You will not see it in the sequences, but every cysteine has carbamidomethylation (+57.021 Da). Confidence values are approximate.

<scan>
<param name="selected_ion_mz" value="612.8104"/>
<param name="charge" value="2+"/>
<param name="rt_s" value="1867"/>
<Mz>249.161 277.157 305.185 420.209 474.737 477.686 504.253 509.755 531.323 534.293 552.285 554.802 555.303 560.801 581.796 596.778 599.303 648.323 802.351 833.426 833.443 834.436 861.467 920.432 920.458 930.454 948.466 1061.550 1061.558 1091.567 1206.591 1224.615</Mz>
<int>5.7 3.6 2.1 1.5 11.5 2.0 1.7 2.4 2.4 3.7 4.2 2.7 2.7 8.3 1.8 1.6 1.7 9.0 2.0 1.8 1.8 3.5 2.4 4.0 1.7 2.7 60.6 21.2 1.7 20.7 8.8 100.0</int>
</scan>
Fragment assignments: 249.16 a2, 277.16 b2, 305.19 y3, 420.21 y4, 474.74 y9++, 648.32 y6, 833.44 y8, 920.43 b8, 930.45 y9-H2O, 948.47 y9, 1061.55 y10, 1224.62 p
Top hit: YIN[+0.9840]GKDIDGTK
Est. probability: 98%
Competing matches: nothing close
Mods: deamidation on N3 | Molecular formula: C53H85N13O20 | Matched intensity: 74% | Cleavages seen: 6 of 10 | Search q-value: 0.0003 | Measured neutral mass: 1223.606 Da | Order not fixed by the main ion series: G4-K5, D6-I7, G9-K11

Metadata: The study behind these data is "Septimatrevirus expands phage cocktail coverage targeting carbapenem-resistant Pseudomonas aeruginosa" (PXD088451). The sample was digested using trypsin. Analysis was carried out on timsTOF HT.